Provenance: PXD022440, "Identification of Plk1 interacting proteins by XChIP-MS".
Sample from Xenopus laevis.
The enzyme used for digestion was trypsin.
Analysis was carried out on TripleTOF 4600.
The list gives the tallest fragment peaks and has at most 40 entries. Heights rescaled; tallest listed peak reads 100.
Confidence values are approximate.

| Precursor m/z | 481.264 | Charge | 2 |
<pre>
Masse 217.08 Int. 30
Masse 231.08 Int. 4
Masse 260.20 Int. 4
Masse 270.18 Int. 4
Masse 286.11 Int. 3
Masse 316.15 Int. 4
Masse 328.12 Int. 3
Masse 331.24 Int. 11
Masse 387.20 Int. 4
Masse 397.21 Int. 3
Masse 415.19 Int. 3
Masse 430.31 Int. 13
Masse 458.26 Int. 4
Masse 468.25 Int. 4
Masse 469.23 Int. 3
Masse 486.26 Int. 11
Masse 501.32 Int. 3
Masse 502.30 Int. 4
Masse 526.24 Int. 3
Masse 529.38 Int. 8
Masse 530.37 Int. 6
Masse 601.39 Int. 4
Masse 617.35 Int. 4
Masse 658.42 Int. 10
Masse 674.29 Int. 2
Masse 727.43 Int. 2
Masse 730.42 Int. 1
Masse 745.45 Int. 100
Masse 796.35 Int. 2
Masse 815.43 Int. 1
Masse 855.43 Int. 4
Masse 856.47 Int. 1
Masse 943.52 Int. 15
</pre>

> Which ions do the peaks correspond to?
260.20 y2+ +IK
331.24 y3+ +A
430.31 y4+ +V
529.38 y5+ +V
658.42 y6+ +E
745.45 y7+ +S
217.08 b2+ +SE
815.43 b8+
727.43 y7-H2O+
316.15 SEV internal

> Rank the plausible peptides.
SESEVVAIK
Estimated probability: 99%
Other possibilities: none found

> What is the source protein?
Endoplasmic reticulum transmembrane protein (XELAEV_18041734mg, A0A974H5D2), residues 203 to 211; the same sequence is also encoded elsewhere (other genes: 2).

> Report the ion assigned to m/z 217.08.
Peak at m/z 217.08, assigned b2+: the first 2 residues (SE), charge 1+.